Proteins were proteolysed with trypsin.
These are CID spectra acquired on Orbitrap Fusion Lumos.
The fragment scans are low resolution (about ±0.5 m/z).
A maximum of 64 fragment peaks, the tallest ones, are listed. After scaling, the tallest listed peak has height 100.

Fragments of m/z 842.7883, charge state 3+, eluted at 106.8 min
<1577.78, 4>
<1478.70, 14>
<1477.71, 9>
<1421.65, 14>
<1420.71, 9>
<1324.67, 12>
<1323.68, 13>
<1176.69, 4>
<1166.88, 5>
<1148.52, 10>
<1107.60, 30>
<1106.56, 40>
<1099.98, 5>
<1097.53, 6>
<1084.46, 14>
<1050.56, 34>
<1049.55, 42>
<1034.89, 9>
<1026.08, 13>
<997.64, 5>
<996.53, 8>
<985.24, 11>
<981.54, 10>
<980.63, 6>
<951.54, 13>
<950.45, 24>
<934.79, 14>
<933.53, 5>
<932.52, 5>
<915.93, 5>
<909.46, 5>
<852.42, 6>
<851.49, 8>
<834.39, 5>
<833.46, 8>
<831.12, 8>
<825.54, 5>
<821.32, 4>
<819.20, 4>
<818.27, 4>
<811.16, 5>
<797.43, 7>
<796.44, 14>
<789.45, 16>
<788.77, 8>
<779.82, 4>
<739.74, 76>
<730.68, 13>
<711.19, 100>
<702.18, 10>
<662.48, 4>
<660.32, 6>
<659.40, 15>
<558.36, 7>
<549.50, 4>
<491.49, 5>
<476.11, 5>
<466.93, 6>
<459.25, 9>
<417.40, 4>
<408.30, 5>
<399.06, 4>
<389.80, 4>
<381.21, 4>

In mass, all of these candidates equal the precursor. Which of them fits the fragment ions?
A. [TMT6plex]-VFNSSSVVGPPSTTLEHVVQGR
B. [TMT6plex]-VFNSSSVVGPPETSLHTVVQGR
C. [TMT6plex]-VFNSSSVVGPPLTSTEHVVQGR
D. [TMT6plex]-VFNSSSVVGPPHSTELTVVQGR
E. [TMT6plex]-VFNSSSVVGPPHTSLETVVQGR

B, sequence [TMT6plex]-VFNSSSVVGPPETSLHTVVQGR. Counting the matched b and y ions gives 21 for A, 29 for B, 21 for C, 23 for D and 23 for E.

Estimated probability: 99%
Ion assignments: 459.25 (y4) | 558.36 (y5) | 659.40 (y6) | 796.44 (y7) | 909.46 (y8) | 996.53 (y9) | 1097.53 (y10) | 549.50 (y10²⁺) | 1323.68 (y12) | 662.48 (y12²⁺) | 1420.71 (y13) | 711.19 (y13²⁺) | 1477.71 (y14) | 739.74 (y14²⁺) | 788.77 (y15²⁺) | 851.49 (b6) | 950.45 (b7) | 1049.55 (b8) | 1106.56 (b9) | 934.79 (b16²⁺) | 985.24 (b17²⁺) | 1034.89 (b18²⁺) | 1084.46 (b19²⁺) | 1148.52 (b20²⁺) | 1176.69 (b21²⁺) | 833.46 (b6-H2O) | 932.52 (b7-H2O) | 797.43 (y7+i) | 951.54 (b7+i) | 997.64 (y9+i) | 1050.56 (b8+i) | 1107.60 (b9+i) | 1324.67 (y12+i)